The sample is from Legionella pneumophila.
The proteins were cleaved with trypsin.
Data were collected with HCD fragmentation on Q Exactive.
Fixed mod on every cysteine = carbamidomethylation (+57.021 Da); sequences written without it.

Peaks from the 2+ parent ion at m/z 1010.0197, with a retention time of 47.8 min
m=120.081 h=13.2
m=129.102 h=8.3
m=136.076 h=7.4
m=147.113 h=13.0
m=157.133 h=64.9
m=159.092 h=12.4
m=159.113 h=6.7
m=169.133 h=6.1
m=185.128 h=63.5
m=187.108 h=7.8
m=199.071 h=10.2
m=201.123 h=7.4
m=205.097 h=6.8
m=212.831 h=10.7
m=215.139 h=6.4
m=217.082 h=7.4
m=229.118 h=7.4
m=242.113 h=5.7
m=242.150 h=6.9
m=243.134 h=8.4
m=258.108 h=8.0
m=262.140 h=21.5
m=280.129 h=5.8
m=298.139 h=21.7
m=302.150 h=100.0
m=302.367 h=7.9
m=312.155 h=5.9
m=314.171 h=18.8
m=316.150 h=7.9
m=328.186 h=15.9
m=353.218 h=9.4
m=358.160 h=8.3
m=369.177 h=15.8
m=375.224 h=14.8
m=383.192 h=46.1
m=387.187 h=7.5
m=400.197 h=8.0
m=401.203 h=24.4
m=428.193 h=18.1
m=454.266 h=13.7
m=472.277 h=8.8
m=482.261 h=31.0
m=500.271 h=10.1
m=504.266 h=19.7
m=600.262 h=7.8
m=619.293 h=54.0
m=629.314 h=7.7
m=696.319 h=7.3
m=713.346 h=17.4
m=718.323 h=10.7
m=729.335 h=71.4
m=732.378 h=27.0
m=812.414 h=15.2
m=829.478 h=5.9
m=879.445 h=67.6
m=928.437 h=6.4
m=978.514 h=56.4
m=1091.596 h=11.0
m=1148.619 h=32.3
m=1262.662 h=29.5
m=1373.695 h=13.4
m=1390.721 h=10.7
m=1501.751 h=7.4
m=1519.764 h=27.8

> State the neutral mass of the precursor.
2018.025 Da, i.e. (m/z − 1.00728) × 2.

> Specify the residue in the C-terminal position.
K, that is, lysine.

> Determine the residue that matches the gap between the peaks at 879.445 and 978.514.
A gap of 99.069 fits valine (V), residue mass 99.068.

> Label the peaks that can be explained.
y1 +K 147.113 | y2 +D 262.140 | y3 +L 375.224 | y4 +E 504.266 | y5 +D 619.293 | y6 +I 732.378 | y7 +F 879.445 | y8 +V 978.514 | y9 +I 1091.596 | y10 +G 1148.619 | y11 +N 1262.662 | y12 +Q 1390.721 | y13 +E 1519.764 | b2 +AI 185.128 | b3 +E 314.171 | b4 +S 401.203 | b5 +V 500.271 | b6 +E 629.314 | b9 +QNG 928.437 | y1-H2O 129.102 | y12-NH3 1373.695 | y13-H2O 1501.751 | b4-H2O 383.192 | b5-H2O 482.261 | a2 157.133 | a5 472.277 | SV-CO internal 159.113 | SV internal 187.108 | ES-H2O internal 199.071 | VE-CO internal 201.123 | IE-CO internal 215.139 | ES internal 217.082 | VE internal 229.118 | IE internal 243.134 | EQ internal 258.108 | ESV-H2O internal 298.139 | ESV internal 316.150 | IDE internal 358.160 | immonium F 120.081

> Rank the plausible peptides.
AIESVEQNGIVFIDELDK (99%)

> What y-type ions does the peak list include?
y1, y2, y3, y4, y5, y6, y7, y8, y9, y10, y11, y12 and y13.

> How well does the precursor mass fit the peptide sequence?
Theory gives m/z 1010.0177; the error is then +2.0 ppm.